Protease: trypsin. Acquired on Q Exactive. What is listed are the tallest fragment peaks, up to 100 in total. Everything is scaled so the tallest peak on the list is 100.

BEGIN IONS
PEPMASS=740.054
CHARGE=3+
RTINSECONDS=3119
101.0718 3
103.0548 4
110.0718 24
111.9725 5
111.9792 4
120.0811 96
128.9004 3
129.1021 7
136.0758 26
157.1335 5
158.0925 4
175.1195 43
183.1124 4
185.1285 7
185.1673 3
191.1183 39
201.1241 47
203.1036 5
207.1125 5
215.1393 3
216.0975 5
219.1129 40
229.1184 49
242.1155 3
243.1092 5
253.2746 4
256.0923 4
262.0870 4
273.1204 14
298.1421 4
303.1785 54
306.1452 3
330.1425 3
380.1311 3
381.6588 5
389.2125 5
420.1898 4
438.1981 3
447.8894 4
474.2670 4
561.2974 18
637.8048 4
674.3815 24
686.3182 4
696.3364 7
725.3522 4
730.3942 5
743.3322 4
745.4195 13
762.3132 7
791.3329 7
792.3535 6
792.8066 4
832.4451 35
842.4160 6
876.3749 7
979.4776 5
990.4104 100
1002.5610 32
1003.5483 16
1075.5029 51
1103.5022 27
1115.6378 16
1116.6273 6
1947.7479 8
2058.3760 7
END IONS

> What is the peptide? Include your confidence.
VEVNC(cam)HHNIIGLSALSAIDR
Posterior probability: 99%

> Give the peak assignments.
990.4104 → b8
1075.5029 → a9
229.1184 → b2
201.1241 → a2
175.1195 → y1
832.4451 → y8
1002.5610 → y10
1103.5022 → b9
110.0718 → imm. H
674.3815 → y6
561.2974 → y5
1115.6378 → y11
273.1204 → y2-NH3
745.4195 → y7
185.1285 → internal AL
876.3749 → b7
157.1335 → internal AL-CO
474.2670 → y4
158.0925 → y1-NH3

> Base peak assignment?
What appears at m/z 990.4104 is b8, namely the first 8 residues (VEVNCHHN), charge 1+.

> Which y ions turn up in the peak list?
y1, y4, y5, y6, y7, y8, y10 and y11.

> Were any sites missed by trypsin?
None.